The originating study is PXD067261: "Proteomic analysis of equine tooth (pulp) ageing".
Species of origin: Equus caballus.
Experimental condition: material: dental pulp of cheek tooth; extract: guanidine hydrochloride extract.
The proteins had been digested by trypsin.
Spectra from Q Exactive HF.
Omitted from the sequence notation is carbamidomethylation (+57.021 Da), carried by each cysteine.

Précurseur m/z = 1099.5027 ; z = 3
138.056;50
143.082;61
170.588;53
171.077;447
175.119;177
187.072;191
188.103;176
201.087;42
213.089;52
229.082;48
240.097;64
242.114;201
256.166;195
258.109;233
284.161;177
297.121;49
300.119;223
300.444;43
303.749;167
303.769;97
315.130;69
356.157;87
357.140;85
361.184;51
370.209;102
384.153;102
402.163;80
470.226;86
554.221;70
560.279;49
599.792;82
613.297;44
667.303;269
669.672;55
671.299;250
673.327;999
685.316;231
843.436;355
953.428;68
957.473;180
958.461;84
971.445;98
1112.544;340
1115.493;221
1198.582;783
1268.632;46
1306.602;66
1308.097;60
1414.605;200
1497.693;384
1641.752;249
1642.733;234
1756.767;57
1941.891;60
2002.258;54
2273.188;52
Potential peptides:
  GEAGSP[Oxidation]GIP[Oxidation]GAKGEDGKDGSP[Oxidation]GEP[Oxidation]GANGLP[Oxidation]GAAGER - toss-up
Marked peaks: 175.119 [y1], 361.184 [y3], 560.279 [y6], 673.327 [y7], 843.436 [y9], 957.473 [y10], 1198.582 [y13], 599.792 [y13^2+], 1497.693 [y16], 1641.752 [y18], 1756.767 [y19], 1941.891 [y21], 971.445 [y21^2+], 1306.602 [y28^2+], 187.072 [b2], 258.109 [b3], 315.130 [b4], 402.163 [b5], 685.316 [b8], 240.097 [b3-H2O], 297.121 [b4-H2O], 384.153 [b5-H2O], 554.221 [b7-H2O], 667.303 [b8-H2O], 143.082 [int AA], 171.077 [int P[Oxidation]G], 201.087 [int EA], 242.114 [int P[Oxidation]GA], 284.161 [int P[Oxidation]GI], 300.119 [int P[Oxidation]GE], 356.157 [int P[Oxidation]GAN], 357.140 [int GEP[Oxidation]G], 370.209 [int P[Oxidation]GAK]